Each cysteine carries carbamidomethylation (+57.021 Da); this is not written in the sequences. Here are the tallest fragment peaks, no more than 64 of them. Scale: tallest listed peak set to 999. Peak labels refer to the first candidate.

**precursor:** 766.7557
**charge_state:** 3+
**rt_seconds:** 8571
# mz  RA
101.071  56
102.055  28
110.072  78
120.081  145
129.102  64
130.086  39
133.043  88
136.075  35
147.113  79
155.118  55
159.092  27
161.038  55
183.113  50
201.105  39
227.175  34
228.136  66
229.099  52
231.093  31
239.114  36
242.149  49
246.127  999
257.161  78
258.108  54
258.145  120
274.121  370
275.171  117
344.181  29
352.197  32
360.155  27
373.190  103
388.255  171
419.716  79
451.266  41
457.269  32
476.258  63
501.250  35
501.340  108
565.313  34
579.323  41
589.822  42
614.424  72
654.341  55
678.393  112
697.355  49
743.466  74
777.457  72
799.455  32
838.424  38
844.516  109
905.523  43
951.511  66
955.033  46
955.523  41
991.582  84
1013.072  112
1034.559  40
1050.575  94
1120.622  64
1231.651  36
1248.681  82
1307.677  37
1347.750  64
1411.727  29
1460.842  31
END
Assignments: 147.113 [y1] | 275.171 [y2] | 388.255 [y3] | 501.340 [y4] | 614.424 [y5] | 743.466 [y6] | 844.516 [y7] | 991.582 [y8] | 1120.622 [y9] | 1248.681 [y10] | 1347.750 [y11] | 1460.842 [y12] | 799.455 [y13^2] | 1013.072 [y17^2] | 274.121 [b2] | 373.190 [b3] | 501.250 [b4] | 838.424 [b7] | 419.716 [b7^2] | 951.511 [b8] | 476.258 [b8^2] | 1050.575 [b9] | 589.822 [b10^2] | 1307.677 [b11] | 654.341 [b11^2] | 129.102 [y1-H2O] | 130.086 [y1-NH3] | 257.161 [y2-H2O] | 258.145 [y2-NH3] | 1231.651 [y10-NH3] | 955.033 [y16-NH3^2] | 133.043 [a1] | 246.127 [a2] | 227.175 [int(II)] | 228.136 [int(VQ)] | 239.114 [int(TH)] | 242.149 [int(IQ)] | 258.108 [int(QE)] | 344.181 [int(TEI)] | 352.197 [int(THL)] | 451.266 [int(VTHL)] | 457.269 [int(TEII)] | 101.071 [Q immonium] | 102.055 [E immonium] | 110.072 [H immonium] | 120.081 [F immonium]
Candidate sequences:
1. CIVQVTHLVQEFTEIIIQK: high
PTMs: only the fixed ones
Bonds covered: 16 of 18
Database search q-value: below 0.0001
Protein match: Platelet endothelial cell adhesion molecule (Pecam1, Q08481)
Residues: 245-263
Protein's organism: Mus musculus

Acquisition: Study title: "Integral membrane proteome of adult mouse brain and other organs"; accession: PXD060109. Origin (species): Mus musculus. Digested with trypsin.